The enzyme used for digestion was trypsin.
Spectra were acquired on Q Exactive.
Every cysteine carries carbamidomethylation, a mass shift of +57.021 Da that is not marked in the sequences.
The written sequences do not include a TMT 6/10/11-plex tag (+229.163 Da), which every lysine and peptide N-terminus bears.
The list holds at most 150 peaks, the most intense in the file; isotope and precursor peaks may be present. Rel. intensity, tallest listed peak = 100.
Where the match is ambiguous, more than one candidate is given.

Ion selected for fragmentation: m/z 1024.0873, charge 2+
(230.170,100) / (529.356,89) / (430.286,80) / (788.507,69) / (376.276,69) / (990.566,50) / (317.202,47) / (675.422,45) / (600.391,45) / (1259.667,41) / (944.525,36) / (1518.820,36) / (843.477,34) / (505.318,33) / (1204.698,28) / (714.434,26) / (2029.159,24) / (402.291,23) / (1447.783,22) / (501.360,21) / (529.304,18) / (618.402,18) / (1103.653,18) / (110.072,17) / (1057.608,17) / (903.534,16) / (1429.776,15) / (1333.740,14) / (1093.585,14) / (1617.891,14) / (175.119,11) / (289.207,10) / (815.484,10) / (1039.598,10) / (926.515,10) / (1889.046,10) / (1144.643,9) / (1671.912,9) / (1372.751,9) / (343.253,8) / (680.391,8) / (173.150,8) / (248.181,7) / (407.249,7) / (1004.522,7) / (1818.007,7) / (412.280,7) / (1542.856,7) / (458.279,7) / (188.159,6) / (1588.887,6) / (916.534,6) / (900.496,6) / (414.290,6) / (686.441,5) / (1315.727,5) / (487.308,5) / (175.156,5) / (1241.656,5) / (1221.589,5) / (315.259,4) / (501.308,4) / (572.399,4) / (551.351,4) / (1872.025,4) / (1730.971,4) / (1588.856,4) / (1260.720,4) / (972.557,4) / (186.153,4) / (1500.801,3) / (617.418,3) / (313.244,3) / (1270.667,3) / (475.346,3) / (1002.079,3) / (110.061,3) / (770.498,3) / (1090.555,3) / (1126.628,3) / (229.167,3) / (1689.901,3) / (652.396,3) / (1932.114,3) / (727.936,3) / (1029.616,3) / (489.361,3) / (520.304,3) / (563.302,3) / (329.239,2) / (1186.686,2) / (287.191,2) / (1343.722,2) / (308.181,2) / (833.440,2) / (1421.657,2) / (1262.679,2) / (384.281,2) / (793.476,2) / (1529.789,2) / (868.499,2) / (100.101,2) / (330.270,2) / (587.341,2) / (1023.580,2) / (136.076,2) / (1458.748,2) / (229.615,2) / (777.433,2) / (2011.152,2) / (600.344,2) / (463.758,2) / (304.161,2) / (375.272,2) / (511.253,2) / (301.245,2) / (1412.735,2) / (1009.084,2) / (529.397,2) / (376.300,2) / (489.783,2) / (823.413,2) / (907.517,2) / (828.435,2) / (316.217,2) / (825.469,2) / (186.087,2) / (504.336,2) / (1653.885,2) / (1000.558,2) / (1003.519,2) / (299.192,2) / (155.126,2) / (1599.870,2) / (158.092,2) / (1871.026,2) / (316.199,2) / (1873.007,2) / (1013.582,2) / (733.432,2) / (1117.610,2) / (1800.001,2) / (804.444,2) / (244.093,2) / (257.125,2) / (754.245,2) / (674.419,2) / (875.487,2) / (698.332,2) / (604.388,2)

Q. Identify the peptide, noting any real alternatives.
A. SLVANETISDLGLEK (prob. 99%)

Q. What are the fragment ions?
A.
* 158.092 = int AN-CO
* 186.087 = int AN
* 230.170 = whole tag
* 244.093 = int NE
* 289.207 = a1
* 317.202 = b1
* 376.276 = y1
* 402.291 = a2
* 430.286 = b2
* 487.308 = y2-H2O
* 501.360 = a3
* 505.318 = y2
* 529.356 = b3
* 572.399 = a4
* 600.391 = b4
* 618.402 = y3
* 675.422 = y4
* 686.441 = a5
* 714.434 = b5
* 770.498 = y5-H2O
* 788.507 = y5
* 815.484 = a6
* 825.469 = b6-H2O
* 843.477 = b6
* 903.534 = y6
* 916.534 = a7
* 926.515 = b7-H2O
* 944.525 = b7
* 972.557 = y7-H2O
* 990.566 = y7
* 1029.616 = a8
* 1039.598 = b8-H2O
* 1057.608 = b8
* 1103.653 = y8
* 1126.628 = b9-H2O
* 1144.643 = b9
* 1186.686 = y9-H2O
* 1204.698 = y9
* 1241.656 = b10-H2O
* 1259.667 = b10
* 1315.727 = y10-H2O
* 1333.740 = y10
* 1372.751 = b11
* 1412.735 = b12-NH3
* 1429.776 = b12
* 1447.783 = y11
* 1500.801 = y12-H2O
* 1518.820 = y12
* 1542.856 = b13
* 1599.870 = y13-H2O
* 1617.891 = y13
* 1653.885 = b14-H2O
* 1671.912 = b14
* 1730.971 = y14